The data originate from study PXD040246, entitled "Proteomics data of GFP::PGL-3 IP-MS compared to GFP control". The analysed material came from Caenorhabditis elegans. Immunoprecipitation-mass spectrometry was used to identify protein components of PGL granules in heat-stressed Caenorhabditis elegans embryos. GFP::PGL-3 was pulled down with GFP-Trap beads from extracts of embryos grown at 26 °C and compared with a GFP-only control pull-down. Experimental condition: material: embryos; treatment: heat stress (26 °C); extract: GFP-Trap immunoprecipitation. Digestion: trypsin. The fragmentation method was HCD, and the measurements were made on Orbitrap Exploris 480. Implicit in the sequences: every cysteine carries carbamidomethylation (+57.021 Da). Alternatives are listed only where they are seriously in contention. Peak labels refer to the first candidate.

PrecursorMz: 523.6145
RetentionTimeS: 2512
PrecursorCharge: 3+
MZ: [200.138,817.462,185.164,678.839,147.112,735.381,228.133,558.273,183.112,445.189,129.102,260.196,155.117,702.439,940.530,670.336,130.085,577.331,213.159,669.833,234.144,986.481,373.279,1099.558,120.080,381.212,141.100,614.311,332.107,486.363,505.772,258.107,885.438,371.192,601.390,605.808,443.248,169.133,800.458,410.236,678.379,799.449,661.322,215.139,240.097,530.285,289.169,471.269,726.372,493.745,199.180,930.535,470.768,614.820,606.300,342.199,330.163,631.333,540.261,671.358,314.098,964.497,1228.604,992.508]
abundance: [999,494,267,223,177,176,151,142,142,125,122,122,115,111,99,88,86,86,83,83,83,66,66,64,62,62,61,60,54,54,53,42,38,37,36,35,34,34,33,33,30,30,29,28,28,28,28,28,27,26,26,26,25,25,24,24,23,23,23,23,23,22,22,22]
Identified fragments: none
Possible sequences: unknown
Observed mass: 1567.822 Da